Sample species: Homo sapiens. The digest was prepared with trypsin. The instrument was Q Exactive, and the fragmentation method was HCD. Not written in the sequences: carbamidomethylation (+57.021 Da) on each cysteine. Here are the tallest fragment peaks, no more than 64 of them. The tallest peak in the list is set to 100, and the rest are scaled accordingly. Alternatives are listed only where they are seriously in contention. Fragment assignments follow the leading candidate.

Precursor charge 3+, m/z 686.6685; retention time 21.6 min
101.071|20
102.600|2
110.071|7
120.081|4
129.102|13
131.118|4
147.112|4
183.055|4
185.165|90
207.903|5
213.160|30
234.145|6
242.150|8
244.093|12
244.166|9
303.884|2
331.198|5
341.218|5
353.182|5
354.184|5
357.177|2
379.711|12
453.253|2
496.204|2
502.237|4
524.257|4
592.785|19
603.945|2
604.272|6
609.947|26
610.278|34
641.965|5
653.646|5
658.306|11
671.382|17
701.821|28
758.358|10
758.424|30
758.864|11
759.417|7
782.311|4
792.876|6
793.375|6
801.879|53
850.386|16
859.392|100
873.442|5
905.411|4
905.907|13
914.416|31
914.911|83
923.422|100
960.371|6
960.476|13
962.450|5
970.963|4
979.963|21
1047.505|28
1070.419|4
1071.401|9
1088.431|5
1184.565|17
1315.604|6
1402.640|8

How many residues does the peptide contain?
19 amino acid residues.

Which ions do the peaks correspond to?
y1+ 147.11; y2+ 244.17; y3+ 331.20; y6+ 671.38; y7++ 379.71; y8+ 873.44; y9+ 960.48; y10+ 1047.51; y10++ 524.26; y11+ 1184.57; y11++ 592.79; y12+ 1315.60; y12++ 658.31; y13+ 1402.64; y13++ 701.82; y14++ 758.36; y15++ 801.88; y16++ 859.39; y17++ 923.42; y18++ 979.96; y18+++ 653.65; b2+ 213.16; b3+ 341.22; y1-H2O+ 129.10; y15-H2O++ 792.88; y16-H2O++ 850.39; y17-H2O++ 914.42; y17-NH3++ 914.91; y18-H2O++ 970.96; a2+ 185.17; LQ internal 242.15; QD internal 244.09; LQD internal 357.18; immonium Q 101.07; immonium H 110.07; y14++ isotope 758.86; y15-H2O++ isotope 793.38

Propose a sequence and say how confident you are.
VLQDSLSMHSSDSPSRSPK (firm, 99%)